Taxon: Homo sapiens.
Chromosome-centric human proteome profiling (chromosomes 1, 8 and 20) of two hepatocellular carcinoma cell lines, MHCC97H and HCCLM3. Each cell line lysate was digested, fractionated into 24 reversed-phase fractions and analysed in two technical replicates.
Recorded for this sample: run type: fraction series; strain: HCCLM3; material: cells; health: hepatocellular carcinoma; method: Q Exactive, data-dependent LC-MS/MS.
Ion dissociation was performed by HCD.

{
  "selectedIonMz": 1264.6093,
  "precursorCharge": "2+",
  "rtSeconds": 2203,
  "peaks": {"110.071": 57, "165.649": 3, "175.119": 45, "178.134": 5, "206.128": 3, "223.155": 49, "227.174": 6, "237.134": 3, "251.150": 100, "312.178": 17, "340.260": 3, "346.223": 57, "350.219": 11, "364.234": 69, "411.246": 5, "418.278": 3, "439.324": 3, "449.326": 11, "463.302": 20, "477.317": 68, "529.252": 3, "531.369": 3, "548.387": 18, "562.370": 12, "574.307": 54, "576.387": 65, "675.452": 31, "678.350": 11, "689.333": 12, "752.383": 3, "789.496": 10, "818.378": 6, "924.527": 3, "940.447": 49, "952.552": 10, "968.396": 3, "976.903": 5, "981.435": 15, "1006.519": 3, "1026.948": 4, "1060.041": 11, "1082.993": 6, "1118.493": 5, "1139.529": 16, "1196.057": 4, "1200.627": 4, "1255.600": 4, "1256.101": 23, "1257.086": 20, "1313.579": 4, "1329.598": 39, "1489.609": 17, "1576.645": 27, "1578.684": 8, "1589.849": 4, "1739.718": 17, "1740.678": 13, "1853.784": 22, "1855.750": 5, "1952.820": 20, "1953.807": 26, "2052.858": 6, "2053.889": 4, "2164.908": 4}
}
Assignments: b2 = 251.150 | b3 = 364.234 | b4 = 477.317 | b5 = 576.387 | b3-18 = 346.223 | imm(H) = 110.071 | y4 = 574.307 | a2 = 223.155 | y1 = 175.119 | y10 = 1329.598 | b6 = 675.452 | y12 = 1576.645 | y15 M+1 = 1953.807 | precursor-17(2+) = 1256.101 | y14 = 1853.784 | y15 = 1952.820 | a5 = 548.387 | y2 = 312.178 | y13 = 1739.718 | y11 = 1489.609 | y18(2+) = 1139.529 | y7 = 981.435 | y5 = 689.333 | b7 = 789.496 | b8 = 952.552 | y6 = 818.378 | y17(2+) = 1082.993 | internal LI = 227.174 | y8 = 1118.493 | y3 = 411.246 | y15(2+) = 976.903 | precursor-18(2+) = 1255.600 | internal LILV = 439.324 | y15-17(2+) = 968.396 | internal LIL = 340.260 | internal VH = 237.134
Top candidate: HLILVVNYSC(cam)PNHYEDYVHR (confident, 99%)
Monoisotopic mass: 2527.2067 Da
Mass error: -1.0 ppm
Bonds covered: 17 of 19
Source protein: Probable ATP-dependent RNA helicase DDX46 (DDX46, Q7L014)
Species: Homo sapiens
Order taken from the database: H1-L2, P11-N12